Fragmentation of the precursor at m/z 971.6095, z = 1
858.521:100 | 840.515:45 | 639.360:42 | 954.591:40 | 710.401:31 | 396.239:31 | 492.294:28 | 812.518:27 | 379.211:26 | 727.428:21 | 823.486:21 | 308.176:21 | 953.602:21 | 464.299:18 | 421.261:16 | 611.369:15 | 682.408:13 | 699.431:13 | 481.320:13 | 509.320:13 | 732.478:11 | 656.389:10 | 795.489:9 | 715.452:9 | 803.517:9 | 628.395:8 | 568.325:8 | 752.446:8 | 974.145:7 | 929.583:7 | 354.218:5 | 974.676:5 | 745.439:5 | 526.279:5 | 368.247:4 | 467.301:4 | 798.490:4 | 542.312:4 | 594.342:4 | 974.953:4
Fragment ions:
a4	368.247
b4-NH3	379.211
b4	396.239
a5	481.320
b5-NH3	492.294
b5	509.320
a6	628.395
b6-NH3	639.360
b6	656.389
a7	699.431
b7-NH3	710.401
y6-NH3	715.452
b7	727.428
y6	732.478
y7	803.517
a8	812.518
b8-NH3	823.486
b8	840.515
precursor-H2O	953.602
precursor-NH3	954.591
Interpretation: APARLFALL (99%)
Formula: C47H78N12O10
Calculated mass: 970.5964 Da
Mass error: +6.0 ppm
Backbone bonds with an ion: 7 of 8
Protein match: Syndecan-4 (SDC4, P31431)
Protein positions: 2-10
Protein's organism: Homo sapiens
Precursor neutral mass: 970.602 Da

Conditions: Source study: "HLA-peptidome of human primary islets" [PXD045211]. Sample origin: Homo sapiens. Experimental condition: material: pancreatic islets; clinical group: non-diabetic donor; treatment: none (untreated); extract: HLA class I-bound peptides (W6/32 immunoprecipitation). The experiment did not involve protease digestion of the sample. Acquired on timsTOF SCP.